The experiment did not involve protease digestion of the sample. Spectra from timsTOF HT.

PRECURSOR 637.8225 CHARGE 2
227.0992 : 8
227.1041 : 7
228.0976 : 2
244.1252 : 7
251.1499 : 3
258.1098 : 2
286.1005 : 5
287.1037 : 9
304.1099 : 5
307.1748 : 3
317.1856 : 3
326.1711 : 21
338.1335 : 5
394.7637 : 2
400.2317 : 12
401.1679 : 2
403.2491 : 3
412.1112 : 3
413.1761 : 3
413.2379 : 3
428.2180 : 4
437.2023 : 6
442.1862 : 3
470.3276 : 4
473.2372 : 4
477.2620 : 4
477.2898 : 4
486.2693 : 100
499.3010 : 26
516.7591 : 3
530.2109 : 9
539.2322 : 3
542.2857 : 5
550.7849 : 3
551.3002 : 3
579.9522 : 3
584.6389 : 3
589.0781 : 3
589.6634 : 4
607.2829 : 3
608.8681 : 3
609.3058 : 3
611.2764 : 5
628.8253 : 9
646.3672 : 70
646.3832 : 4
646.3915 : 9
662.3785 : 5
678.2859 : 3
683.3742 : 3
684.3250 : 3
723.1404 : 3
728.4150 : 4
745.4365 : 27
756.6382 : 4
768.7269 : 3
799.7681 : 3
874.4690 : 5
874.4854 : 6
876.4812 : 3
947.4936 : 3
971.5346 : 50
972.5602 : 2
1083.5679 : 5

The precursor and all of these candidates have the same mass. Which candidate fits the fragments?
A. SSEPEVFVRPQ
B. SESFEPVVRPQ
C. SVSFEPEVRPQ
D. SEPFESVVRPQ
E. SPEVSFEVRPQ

A, which is SSEPEVFVRPQ. The matched b and y ions number 11 for A, 6 for B, 3 for C, 3 for D and 3 for E.

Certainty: 0.99
Peak identities: y2-NH3 227.1041; b3-H2O 286.1005; b3 304.1099; internal PEV 326.1711; y3 400.2317; b4 401.1679; internal FVR 403.2491; internal PEVF 473.2372; y8-H2O++ 477.2620; y8++ 486.2693; y4 499.3010; b5 530.2109; y9++ 550.7849; b6-H2O 611.2764; precursor-H2O++ 628.8253; y5 646.3672; y6-NH3 728.4150; y6 745.4365; y7 874.4854; y8 971.5346